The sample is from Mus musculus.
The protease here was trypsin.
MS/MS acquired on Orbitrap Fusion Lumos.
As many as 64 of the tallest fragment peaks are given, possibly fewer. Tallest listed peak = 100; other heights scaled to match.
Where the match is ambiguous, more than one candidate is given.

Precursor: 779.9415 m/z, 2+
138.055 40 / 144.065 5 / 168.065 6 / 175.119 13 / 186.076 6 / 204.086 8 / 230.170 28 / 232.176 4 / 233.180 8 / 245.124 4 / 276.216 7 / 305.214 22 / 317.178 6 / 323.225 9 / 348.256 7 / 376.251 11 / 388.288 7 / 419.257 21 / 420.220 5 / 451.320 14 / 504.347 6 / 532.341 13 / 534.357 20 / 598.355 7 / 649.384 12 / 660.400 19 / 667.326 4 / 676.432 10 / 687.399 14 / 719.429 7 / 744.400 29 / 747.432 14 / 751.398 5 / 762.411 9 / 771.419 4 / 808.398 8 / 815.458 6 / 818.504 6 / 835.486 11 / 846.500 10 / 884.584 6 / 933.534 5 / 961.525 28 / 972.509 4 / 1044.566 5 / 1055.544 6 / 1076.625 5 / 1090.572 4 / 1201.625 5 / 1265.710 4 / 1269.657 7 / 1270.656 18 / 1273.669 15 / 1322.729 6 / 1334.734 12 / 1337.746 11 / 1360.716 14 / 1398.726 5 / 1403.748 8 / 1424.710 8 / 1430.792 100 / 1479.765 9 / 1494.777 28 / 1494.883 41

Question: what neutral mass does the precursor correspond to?
Applying (m/z − 1.00728) × 2 yields 1557.868 Da.

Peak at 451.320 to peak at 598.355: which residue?
The step is 147.035; methionine (M) with oxidation has residue mass 147.035 and matches it.

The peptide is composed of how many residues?
Peptide length = 8 residues.

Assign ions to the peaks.
451.32 = y1+; 598.36 = y2+; 419.26 = b1+; 532.34 = b2+; 660.40 = b3+; 747.43 = b4+; 846.50 = b5+; 961.53 = b6+; 534.36 = y2-CH4SO+; 649.38 = y3-CH4SO+; 835.49 = y5-CH4SO+; 1076.63 = y7-CH4SO+; 1044.57 = b7-CH4SO+; 504.35 = a2+; 818.50 = a5+; 933.53 = a6+; 305.21 = whole tag

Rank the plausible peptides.
(tmtpro)-NLQSVDM(ox)K(tmtpro)
Conf.: 99%

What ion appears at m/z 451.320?
Peak m/z 451.320 -> y1+: the last residue (K), charge 1+.